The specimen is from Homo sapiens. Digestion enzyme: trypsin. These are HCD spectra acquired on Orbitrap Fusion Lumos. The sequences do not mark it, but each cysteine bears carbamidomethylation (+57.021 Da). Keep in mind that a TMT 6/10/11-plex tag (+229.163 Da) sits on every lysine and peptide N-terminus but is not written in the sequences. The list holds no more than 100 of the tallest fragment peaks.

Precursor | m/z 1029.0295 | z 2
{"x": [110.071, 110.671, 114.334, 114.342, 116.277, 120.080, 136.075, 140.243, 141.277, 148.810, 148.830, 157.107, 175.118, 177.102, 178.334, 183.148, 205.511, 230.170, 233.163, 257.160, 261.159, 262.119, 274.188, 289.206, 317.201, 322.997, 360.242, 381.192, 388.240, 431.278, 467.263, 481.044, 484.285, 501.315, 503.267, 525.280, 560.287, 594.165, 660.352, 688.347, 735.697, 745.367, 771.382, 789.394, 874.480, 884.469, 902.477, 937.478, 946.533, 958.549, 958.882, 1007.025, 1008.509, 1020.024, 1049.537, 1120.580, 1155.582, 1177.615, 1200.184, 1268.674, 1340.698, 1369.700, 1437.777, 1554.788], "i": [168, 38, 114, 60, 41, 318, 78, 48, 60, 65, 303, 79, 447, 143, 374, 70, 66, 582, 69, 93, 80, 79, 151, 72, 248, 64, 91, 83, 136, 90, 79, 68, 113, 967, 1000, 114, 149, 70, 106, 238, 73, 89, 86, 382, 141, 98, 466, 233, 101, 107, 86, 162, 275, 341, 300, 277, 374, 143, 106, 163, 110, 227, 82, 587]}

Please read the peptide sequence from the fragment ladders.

Given a precursor m/z of 1029.0295 and a charge of 2+, the neutral mass equals 2056.044 Da.

y series, read from the C-terminus, beginning at water plus a proton (19.018):
y1 175.118: +156.100 = R
y2 274.188: +99.070 = V
y4 501.315: +227.127 = a gap (could be A + R, or L/I + N, or Q + V, in either order)
y? 937.478: +436.163 = unidentified residues
y? 1008.509: +71.031 = A
y? 1155.582: +147.073 = F
y? 1268.674: +113.092 = L/I
y? 1554.788: +286.114 = unidentified residues
Mass difference, last y ion to MH+: 502.26 = a gap (could be C(+57.02) + L/I, or S + W, after taking off the terminal +229.16, in either order)

b series, N-terminal residue first, counted from a proton (1.007):
b1 317.201: +316.194 = S with the terminal +229.16
b2 388.240: +71.039 = A
b3 503.267: +115.027 = D
b4 560.287: +57.020 = G
b5 688.347: +128.060 = Q
b6 789.394: +101.047 = T
b7 902.477: +113.083 = L/I
b8 1049.537: +147.060 = F
b9 1120.580: +71.043 = A
b10 1177.615: +57.035 = G

Joining the ladders at b 1177.615 and y 501.315: 379.13 = unidentified residues

Putting the steps together: SADGQTLFAG[gap 379.13][gap 227.127]VR. This is not a full sequence. Each L may be isoleucine.

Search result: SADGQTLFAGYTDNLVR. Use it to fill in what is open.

- YTD: calculated 379.138, observed 379.13
- NL: calculated 227.127, observed 227.127
Total: 2056.043 Da calculated, 2056.044 Da from the precursor.

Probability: 99%
Interpreted peaks: b3 at 503.267 | y4 at 501.315 | y14 at 1554.788 | whole tag at 230.170 | b7 at 902.477 | y1 at 175.118 | b6 at 789.394 | y10 at 1155.582 | precursor-H2O(2+) at 1020.024 | immonium F at 120.080 | b8 at 1049.537 | b9 at 1120.580 | y9 at 1008.509 | b1 at 317.201 | b5 at 688.347 | y8 at 937.478 | y12 at 1369.700 | y11 at 1268.674 | y2 at 274.188 | b4 at 560.287 | b10 at 1177.615 | a7 at 874.480 | b2 at 388.240 | y4-NH3 at 484.285 | a5 at 660.352 | b7-H2O at 884.469 | y2-NH3 at 257.160 | a2 at 360.242 | b6-H2O at 771.382 | internal-LF at 261.159 | y1-H2O at 157.107 | immonium Y at 136.075 | a1 at 289.206 | internal-LF-CO at 233.163